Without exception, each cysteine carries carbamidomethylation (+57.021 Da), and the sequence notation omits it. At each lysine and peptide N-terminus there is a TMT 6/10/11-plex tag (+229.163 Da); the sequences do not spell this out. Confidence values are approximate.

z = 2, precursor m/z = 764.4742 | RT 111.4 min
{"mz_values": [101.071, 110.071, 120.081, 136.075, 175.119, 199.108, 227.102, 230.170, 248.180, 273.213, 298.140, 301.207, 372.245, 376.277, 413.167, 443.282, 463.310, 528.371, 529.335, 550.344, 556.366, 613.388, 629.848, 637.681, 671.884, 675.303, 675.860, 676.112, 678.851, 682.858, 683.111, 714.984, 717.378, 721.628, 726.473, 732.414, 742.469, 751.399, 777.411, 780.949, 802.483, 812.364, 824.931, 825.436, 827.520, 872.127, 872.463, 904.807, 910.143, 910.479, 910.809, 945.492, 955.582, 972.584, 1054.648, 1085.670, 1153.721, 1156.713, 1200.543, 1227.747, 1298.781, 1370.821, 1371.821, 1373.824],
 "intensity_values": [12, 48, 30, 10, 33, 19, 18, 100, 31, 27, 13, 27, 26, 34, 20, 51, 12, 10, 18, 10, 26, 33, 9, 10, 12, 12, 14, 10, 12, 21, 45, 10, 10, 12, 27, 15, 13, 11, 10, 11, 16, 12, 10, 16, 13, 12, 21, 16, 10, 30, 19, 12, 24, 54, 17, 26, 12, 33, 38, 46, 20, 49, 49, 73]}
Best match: AAAIGITQVVISR (prob. 99%)
Backbone bonds with an ion: 11 of 12; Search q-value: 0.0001; Protein: Sidoreflexin (WBP1L, A0ABI7XDH8); Protein positions: 235-247; Taxon: Felis catus; Precursor neutral mass: 1526.934 Da; Stretches of unproven order: I11-S12
Fragment annotation: 175.12 [y1], 802.48 [y7], 972.58 [y9], 1085.67 [y10], 1156.71 [y11], 1227.75 [y12], 301.21 [b1], 372.25 [b2], 443.28 [b3], 556.37 [b4], 613.39 [b5], 726.47 [b6], 827.52 [b7], 955.58 [b8], 1054.65 [b9], 1153.72 [b10], 273.21 [a1], 528.37 [a4], 101.07 [imm Q], 230.17 [cleaved tag]

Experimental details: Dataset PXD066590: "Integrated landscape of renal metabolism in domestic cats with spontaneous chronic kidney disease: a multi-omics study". This sample is of Felis catus origin. Recorded for this sample: material: kidney medulla. enzyme=trypsin. Data were collected on Orbitrap Fusion Lumos.